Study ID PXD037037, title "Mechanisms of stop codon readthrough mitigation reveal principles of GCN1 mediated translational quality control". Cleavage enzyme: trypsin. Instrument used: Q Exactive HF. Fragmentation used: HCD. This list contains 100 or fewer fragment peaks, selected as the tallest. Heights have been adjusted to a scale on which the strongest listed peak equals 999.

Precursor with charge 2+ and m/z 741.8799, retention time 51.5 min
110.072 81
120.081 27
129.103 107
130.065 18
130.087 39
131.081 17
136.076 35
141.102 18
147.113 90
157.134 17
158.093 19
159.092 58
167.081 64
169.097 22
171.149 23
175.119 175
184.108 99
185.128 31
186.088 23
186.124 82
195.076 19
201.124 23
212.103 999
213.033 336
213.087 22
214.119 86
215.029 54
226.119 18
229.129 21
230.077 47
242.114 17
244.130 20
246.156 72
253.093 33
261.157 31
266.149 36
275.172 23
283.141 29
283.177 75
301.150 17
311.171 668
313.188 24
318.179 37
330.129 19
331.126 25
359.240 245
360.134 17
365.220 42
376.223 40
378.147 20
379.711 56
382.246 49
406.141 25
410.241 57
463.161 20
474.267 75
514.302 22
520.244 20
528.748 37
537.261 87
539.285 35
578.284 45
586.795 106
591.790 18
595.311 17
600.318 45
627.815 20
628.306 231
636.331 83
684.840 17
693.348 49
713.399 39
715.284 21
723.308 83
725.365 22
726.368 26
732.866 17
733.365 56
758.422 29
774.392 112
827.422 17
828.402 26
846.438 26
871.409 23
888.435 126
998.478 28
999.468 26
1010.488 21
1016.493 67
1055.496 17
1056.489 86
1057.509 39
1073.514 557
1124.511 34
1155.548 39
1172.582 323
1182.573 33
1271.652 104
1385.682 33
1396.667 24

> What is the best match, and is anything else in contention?
#1 PNVVGQNHYDIAR: 99%

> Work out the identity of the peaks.
110.07 → immonium H
136.08 → immonium Y
157.13 → internal IA-CO
158.09 → y1-NH3
175.12 → y1
184.11 → a2
185.13 → internal IA
186.09 → internal GQ
186.12 → internal NV-CO
195.08 → b2-NH3
212.10 → b2
214.12 → internal NV
229.13 → y2-NH3
246.16 → y2
283.18 → a3
311.17 → b3
313.19 → internal NVV
359.24 → y3
382.25 → a4
410.24 → b4
474.27 → y4
528.75 → y9-NH3++
537.26 → y9++
586.80 → y10++
627.82 → y11-NH3++
636.33 → y11++
684.84 → y12-NH3++
693.35 → y12++
732.87 → parent-H2O++
733.37 → parent-NH3++
774.39 → y6
871.41 → y7-NH3
888.44 → y7
998.48 → y8-H2O
999.47 → y8-NH3
1016.49 → y8
1055.50 → y9-H2O
1056.49 → y9-NH3
1073.51 → y9
1124.51 → b10
1155.55 → y10-NH3
1172.58 → y10
1271.65 → y11
1385.68 → y12

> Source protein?
ATP synthase subunit beta, mitochondrial (atp-2, P46561, Caenorhabditis elegans), residues 419 to 431.

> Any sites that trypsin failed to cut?
None were missed.

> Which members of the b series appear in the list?
b2, b3, b4 and b10.